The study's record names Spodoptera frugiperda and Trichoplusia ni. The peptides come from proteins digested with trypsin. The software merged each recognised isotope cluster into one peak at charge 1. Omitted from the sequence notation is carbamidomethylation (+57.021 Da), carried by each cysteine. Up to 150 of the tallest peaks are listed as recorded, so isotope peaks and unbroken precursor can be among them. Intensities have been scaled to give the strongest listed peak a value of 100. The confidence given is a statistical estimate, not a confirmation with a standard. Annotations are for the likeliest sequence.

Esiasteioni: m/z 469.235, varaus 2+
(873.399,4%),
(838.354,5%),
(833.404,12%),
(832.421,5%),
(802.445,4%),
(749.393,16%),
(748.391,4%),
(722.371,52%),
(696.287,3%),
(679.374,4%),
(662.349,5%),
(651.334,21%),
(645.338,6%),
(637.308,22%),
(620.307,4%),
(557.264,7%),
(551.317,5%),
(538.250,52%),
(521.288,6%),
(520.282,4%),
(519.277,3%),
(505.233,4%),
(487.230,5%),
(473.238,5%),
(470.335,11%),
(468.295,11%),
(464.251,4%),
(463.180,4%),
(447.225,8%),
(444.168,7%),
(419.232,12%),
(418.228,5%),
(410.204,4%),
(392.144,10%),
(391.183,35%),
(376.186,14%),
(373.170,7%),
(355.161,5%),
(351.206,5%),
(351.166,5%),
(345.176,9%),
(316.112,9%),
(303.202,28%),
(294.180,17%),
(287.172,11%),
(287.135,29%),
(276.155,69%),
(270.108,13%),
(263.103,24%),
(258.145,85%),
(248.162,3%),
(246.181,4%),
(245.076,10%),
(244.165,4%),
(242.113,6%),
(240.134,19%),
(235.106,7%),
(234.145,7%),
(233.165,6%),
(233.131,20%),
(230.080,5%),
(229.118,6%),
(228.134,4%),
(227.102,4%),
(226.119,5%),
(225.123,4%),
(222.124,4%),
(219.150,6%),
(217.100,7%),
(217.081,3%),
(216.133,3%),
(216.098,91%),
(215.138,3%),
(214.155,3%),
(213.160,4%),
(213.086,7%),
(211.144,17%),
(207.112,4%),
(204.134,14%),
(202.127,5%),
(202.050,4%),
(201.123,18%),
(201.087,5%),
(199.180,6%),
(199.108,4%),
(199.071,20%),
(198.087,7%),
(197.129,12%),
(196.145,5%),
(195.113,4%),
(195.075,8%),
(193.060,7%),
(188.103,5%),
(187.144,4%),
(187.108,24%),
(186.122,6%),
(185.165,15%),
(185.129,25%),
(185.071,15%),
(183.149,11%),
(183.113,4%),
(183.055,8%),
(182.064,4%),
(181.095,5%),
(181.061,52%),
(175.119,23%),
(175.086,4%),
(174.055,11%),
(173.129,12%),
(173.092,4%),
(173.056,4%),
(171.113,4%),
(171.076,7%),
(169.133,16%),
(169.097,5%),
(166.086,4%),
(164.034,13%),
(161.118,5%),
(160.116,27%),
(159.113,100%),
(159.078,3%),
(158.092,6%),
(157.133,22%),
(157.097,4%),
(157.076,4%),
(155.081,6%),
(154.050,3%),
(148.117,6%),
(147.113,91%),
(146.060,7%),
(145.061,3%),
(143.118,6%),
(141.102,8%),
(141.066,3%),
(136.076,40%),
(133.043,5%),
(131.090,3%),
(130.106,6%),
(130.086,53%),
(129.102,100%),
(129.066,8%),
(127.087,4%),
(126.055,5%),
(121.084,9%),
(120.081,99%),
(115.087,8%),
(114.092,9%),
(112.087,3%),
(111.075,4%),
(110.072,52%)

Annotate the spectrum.
y1 = 147.113 | y2 = 276.155 | y3 = 391.183 | y4 = 538.250 | y5 = 651.334 | y6 = 722.371 | b2 = 216.098 | b3 = 287.135 | y1-H2O = 129.102 | y1-NH3 = 130.086 | y2-H2O = 258.145 | y3-H2O = 373.170 | y7-H2O = 832.421 | y7-NH3 = 833.404 | b2-H2O = 198.087 | b2-NH3 = 199.071 | b3-NH3 = 270.108 | a2 = 188.103 | int AL-CO = 157.133 | int AL = 185.129 | int DE-CO = 217.081 | int FD-CO = 235.106 | int DE = 245.076 | int FD = 263.103 | int LFD = 376.186 | int FDE = 392.144 | int ALFD = 447.225 | int LFDE = 505.233 | imm F = 120.081 | imm F M+1 = 121.084 | y1-H2O M+1 = 130.106 | y1-NH3 M+1 = 131.090 | y1 M+1 = 148.117 | b2 M+1 = 217.100

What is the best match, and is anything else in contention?
1. SQALFDEK (prob. 0.99)

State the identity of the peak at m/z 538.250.
m/z: 538.250 | Ion: y4 | Description: the last 4 residues (FDEK), charge 1+